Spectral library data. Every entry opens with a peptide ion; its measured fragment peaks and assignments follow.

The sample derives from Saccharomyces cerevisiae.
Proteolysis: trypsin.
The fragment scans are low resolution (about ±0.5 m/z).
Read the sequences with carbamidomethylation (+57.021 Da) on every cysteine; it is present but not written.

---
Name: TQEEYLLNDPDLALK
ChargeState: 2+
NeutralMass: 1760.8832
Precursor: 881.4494
mass_to_charge: [230.16, 248.16, 258.15, 261.13, 293.15, 315.24, 326.21, 331.27, 359.20, 369.25, 370.26, 371.24, 375.18, 376.19, 393.21, 422.19, 456.32, 460.24, 470.22, 488.24, 502.26, 505.26, 550.26, 559.40, 581.34, 597.40, 602.32, 605.27, 623.31, 633.29, 651.30, 652.30, 653.36, 656.44, 657.44, 702.35, 730.38, 733.90, 737.39, 746.38, 764.39, 765.37, 765.39, 766.92, 771.46, 772.47, 808.46, 808.94, 822.47, 826.93, 831.97, 849.48, 872.49, 872.98, 878.46, 883.48, 883.98, 884.48, 885.51, 886.52, 887.52, 998.59, 999.60, 1000.60]
relInt: [32, 16, 14, 13, 24, 13, 16, 40, 30, 21, 15, 31, 15, 14, 14, 24, 25, 15, 23, 91, 14, 15, 19, 14, 23, 16, 13, 13, 24, 29, 63, 100, 18, 75, 49, 14, 19, 16, 34, 30, 71, 13, 30, 15, 78, 29, 29, 15, 15, 16, 22, 20, 15, 20, 13, 90, 87, 19, 82, 16, 31, 53, 36, 47]
assignment: ["b2", null, null, null, null, null, null, "y3", "b3", null, null, null, null, null, null, null, null, "a4", "b4-H2O", "b4", null, null, null, "y5", null, null, null, null, "a5", "b5-H2O", "b5", null, null, "y6", null, null, null, null, null, "b6-H2O", "b6", "b6 isotope", null, "y13++", "y7", "y7 isotope", null, null, null, null, null, "a7", "parent-H2O++", null, null, null, null, null, "y8", "y8 isotope", null, "y9", "y9 isotope", null]
How sure: 0.99

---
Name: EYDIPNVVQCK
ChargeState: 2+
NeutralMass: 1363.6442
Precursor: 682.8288
mass_to_charge: [205.14, 247.15, 248.15, 265.16, 275.14, 276.14, 279.14, 293.15, 311.21, 312.20, 312.22, 322.16, 346.11, 365.27, 388.21, 390.17, 391.17, 408.18, 409.18, 410.28, 422.30, 422.76, 423.26, 428.22, 429.28, 436.24, 475.26, 476.26, 479.31, 493.27, 503.25, 516.33, 521.26, 522.25, 534.31, 535.31, 538.34, 549.70, 558.31, 560.35, 588.86, 610.36, 623.34, 625.84, 633.37, 660.34, 670.36, 674.41, 677.24, 689.41, 696.47, 697.47, 701.01, 718.34, 747.42, 748.42, 827.40, 844.42, 844.44, 844.47, 845.48, 846.47, 971.49, 1072.59]
relInt: [5, 13, 3, 5, 8, 4, 4, 9, 18, 4, 3, 3, 4, 4, 5, 17, 10, 53, 4, 7, 4, 13, 3, 5, 3, 5, 17, 4, 4, 16, 5, 3, 11, 3, 4, 7, 3, 4, 3, 3, 4, 4, 5, 5, 11, 3, 5, 4, 3, 4, 10, 10, 3, 4, 12, 4, 6, 4, 5, 100, 57, 23, 4, 9]
assignment: [null, null, null, "a2", "b2-H2O", null, null, "b2", null, null, null, null, null, null, null, "b3-H2O", null, "b3", "b3 isotope", null, null, "y7++", null, null, null, null, null, null, "y8++", "a4", "b4-H2O", "y4-H2O", "b4", "b4 isotope", "y4", null, null, null, null, null, null, null, null, null, "y5", null, null, null, null, null, null, null, null, null, "y6", "y6 isotope", "y7-NH3", null, null, "y7", "y7 isotope", null, null, "y9"]
How sure: 0.99

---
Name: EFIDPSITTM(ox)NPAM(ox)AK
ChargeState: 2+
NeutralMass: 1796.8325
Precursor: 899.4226
mass_to_charge: [203.15, 249.17, 259.15, 277.16, 344.25, 372.23, 390.24, 406.22, 441.25, 455.22, 487.26, 488.26, 498.32, 505.27, 506.26, 506.28, 533.31, 534.31, 563.36, 615.35, 638.35, 647.35, 647.86, 648.36, 648.85, 654.33, 671.34, 673.38, 689.35, 704.86, 705.37, 705.86, 707.86, 718.37, 729.39, 740.41, 761.92, 762.42, 762.90, 775.45, 776.89, 782.38, 784.41, 802.43, 860.46, 867.97, 868.49, 868.98, 869.45, 881.93, 882.47, 890.45, 890.96, 891.39, 895.44, 895.46, 901.99, 952.51, 994.50, 996.49, 996.52, 997.49, 998.44, 1293.68]
relInt: [10, 12, 4, 9, 4, 4, 15, 4, 8, 4, 7, 16, 3, 38, 6, 8, 26, 4, 4, 14, 5, 100, 36, 21, 12, 4, 12, 5, 9, 27, 24, 16, 4, 4, 3, 4, 11, 4, 8, 4, 3, 4, 5, 13, 5, 4, 4, 3, 5, 3, 4, 7, 6, 3, 5, 3, 7, 4, 3, 21, 3, 14, 5, 6]
assignment: [null, "a2", "b2-H2O", "b2", null, "b3-H2O", "b3", null, null, null, "b4-H2O", "b4-NH3", null, "b4", "b4 isotope", null, "y5", "y5 isotope", null, null, null, "y6", null, null, null, null, "b6-H2O", null, "b6", "y13++", null, null, null, null, null, null, null, null, null, null, null, null, "b7-H2O", "b7", null, null, null, null, null, null, null, "parent-H2O++", null, null, "y8", null, null, null, null, "y9", null, null, null, "y12"]
How sure: 0.99

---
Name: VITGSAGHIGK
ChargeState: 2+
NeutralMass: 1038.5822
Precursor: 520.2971
mass_to_charge: [246.15, 266.15, 274.95, 318.26, 396.75, 419.28, 426.82, 438.92, 441.84, 454.31, 455.33, 462.86, 472.30, 483.27, 511.26, 511.33, 512.34, 582.37, 596.34, 598.34, 606.35, 624.35, 723.42, 726.40, 726.42, 727.43, 783.46, 810.47, 820.51, 827.46, 827.47, 827.49, 828.48, 836.20, 836.51, 1180.31, 1262.03, 1684.61]
relInt: [21, 31, 14, 35, 37, 33, 19, 23, 19, 21, 3, 3, 23, 56, 41, 31, 38, 50, 14, 12, 18, 14, 63, 5, 100, 23, 17, 12, 22, 12, 14, 73, 44, 3, 10, 3, 3, 3]
assignment: [null, null, null, null, null, null, null, null, null, "y4", "y4 isotope", null, null, null, null, null, null, "y6", null, null, null, null, "b8", null, "y8", "y8 isotope", null, "y9-NH3", null, null, null, "y9", "y9 isotope", null, "b9", null, null, null]
How sure: 0.99

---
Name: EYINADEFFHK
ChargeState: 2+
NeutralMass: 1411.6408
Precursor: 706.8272
mass_to_charge: [232.19, 236.18, 254.19, 265.16, 284.21, 293.15, 360.24, 360.25, 365.21, 388.22, 404.18, 406.24, 407.24, 431.28, 432.27, 447.25, 452.24, 457.25, 470.28, 478.41, 490.19, 504.27, 505.27, 505.77, 537.29, 552.29, 552.81, 560.24, 560.81, 561.32, 561.82, 573.31, 578.35, 579.35, 582.29, 591.31, 615.82, 642.34, 642.84, 643.85, 673.99, 688.86, 689.35, 689.84, 690.38, 697.86, 698.36, 698.85, 698.86, 709.39, 775.34, 822.42, 823.41, 823.43, 887.44, 893.45, 894.46, 1007.48, 1007.50, 1008.51, 1009.51, 1018.48, 1120.58, 1121.60]
relInt: [9, 10, 9, 94, 15, 100, 12, 10, 8, 21, 12, 18, 24, 29, 9, 8, 13, 10, 8, 11, 8, 20, 8, 8, 11, 16, 20, 11, 8, 21, 10, 12, 30, 18, 9, 13, 8, 30, 13, 8, 9, 10, 11, 12, 8, 75, 58, 7, 11, 9, 9, 77, 34, 8, 8, 46, 37, 9, 64, 51, 9, 20, 17, 12]
assignment: [null, null, null, "a2", "y2", "b2", null, null, null, "b3-H2O", null, "b3", null, "y3", "y3 isotope", "y7++", null, null, null, null, null, "y8++", null, null, null, null, null, null, "y9++", null, null, "b5-H2O", "y4", null, null, "b5", null, "y10++", null, null, null, null, "b6-NH3 or y5-H2O", null, null, "parent-H2O++", null, null, null, null, null, "y6", "y6 isotope", null, null, "y7", null, null, "y8", "y8 isotope", null, null, "y9", "y9 isotope"]
How sure: 0.99